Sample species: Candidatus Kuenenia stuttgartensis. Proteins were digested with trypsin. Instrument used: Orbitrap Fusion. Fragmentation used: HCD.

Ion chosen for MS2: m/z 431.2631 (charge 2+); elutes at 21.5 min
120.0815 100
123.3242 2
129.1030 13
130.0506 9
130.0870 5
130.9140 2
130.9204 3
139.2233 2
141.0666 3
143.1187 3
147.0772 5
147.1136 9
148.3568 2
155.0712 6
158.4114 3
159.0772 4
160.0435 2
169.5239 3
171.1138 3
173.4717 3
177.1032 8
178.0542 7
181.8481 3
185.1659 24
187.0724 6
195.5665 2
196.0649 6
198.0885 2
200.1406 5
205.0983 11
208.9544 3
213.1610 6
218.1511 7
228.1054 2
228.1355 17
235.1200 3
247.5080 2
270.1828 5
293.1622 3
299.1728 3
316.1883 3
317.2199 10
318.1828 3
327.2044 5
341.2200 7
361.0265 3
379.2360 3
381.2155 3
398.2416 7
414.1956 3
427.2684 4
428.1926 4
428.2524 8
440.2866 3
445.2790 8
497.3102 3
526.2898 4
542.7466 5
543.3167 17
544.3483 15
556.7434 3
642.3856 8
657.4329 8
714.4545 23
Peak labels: 120.08 = imm F, 129.10 = y1-H2O+, 130.09 = y1-NH3+, 143.12 = int GL-CO, 147.11 = y1+, 171.11 = int GL, 177.10 = a2+, 185.17 = int LV-CO, 200.14 = y2-H2O+, 205.10 = b2+, 213.16 = int LV, 218.15 = y2+, 228.14 = int VQ, 270.18 = int GLV, 299.17 = int QVA, 317.22 = y3+, 318.18 = b3+, 327.20 = int VQV, 341.22 = int LVQ, 398.24 = int GLVQ, 427.27 = y4-H2O+, 428.25 = y4-NH3+, 440.29 = int LVQV, 445.28 = y4+, 544.35 = y5+, 657.43 = y6+, 714.45 = y7+
Top candidate: FGLVQVAK
Match probability: 99%
Formula: C41H68N10O10; Monoisotopic mass: 860.5120 Da; Share of listed intensity explained: 68%; Bonds covered: 7 of 7; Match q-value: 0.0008; Neutral mass: 860.512 Da